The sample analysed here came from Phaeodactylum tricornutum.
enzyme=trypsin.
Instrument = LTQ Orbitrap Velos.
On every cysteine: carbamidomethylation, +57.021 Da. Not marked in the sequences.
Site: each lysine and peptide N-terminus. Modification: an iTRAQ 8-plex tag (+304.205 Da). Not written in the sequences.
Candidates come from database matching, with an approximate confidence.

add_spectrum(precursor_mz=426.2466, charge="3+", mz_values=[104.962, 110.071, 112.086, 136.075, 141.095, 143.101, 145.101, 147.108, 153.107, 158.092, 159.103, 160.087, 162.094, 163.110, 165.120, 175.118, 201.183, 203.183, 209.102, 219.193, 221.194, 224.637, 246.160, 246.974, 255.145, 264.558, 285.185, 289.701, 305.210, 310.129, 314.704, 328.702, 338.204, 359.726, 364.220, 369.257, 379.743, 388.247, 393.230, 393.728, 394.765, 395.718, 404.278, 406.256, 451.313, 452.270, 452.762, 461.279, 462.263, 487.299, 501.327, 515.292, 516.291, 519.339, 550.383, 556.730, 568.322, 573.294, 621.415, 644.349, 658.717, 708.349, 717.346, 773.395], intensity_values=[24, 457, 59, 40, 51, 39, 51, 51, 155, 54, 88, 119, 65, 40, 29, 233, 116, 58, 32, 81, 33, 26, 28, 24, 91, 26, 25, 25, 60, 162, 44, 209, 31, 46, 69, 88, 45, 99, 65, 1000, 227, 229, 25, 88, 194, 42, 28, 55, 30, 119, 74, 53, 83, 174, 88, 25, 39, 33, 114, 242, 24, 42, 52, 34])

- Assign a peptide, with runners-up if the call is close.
  VRDDLQAR (very high, 99%)

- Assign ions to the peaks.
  {"imm(R-NH3)": 112.086, "y1-NH3+": 158.092, "y1+": 175.118, "y2+": 246.160, "cleaved tag": 305.210, "b3++": 338.204, "b4++": 395.718, "b1+": 404.278, "b5++": 452.270, "y4+": 487.299, "b6++": 516.291, "y6+": 717.346, "b4-NH3+": 773.395}